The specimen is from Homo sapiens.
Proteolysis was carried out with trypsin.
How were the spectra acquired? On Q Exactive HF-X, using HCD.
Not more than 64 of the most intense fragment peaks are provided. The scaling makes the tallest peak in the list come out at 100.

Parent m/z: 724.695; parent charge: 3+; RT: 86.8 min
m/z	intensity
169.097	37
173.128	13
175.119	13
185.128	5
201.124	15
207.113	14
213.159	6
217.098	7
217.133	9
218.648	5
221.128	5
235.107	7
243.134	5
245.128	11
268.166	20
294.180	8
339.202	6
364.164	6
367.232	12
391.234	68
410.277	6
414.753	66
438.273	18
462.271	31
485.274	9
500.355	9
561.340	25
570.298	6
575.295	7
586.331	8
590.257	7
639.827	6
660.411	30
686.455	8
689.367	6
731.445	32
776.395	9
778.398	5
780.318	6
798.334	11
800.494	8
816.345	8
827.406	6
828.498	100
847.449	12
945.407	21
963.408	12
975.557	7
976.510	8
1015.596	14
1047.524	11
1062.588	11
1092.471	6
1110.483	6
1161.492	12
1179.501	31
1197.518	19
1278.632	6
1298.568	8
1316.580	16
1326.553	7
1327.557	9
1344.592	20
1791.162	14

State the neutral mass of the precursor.
The expression (m/z − 1.00728) × 3 evaluates to 2171.063 Da.

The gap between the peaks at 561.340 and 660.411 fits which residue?
The gap amounts to 99.071; the matching residue is valine (V) at residue mass 99.068.

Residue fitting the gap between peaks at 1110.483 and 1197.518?
The gap amounts to 87.035; the matching residue is serine (S) at residue mass 87.032.

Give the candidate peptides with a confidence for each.
EGDEQRTFFSFPAVVAPFK
Match confidence: 99%

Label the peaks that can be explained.
294.180: y2
391.234: y3
462.271: y4
561.340: y5
660.411: y6
731.445: y7
828.498: y8
414.753: y8^2
975.557: y9
1062.588: y10
816.345: b7
963.408: b8
1110.483: b9
1197.518: b10
1344.592: b11
798.334: b7-H2O
945.407: b8-H2O
1092.471: b9-H2O
1179.501: b10-H2O
590.257: b10-H2O^2
1327.557: b11-NH3
169.097: int. PA
207.113: int. FS-CO
217.098: int. FS-H2O
217.133: int. FP-CO
235.107: int. FS
245.128: int. FP
268.166: int. PAV
367.232: int. PAVV
438.273: int. PAVVA

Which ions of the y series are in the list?
y2, y3, y4, y5, y6, y7, y8, y9 and y10.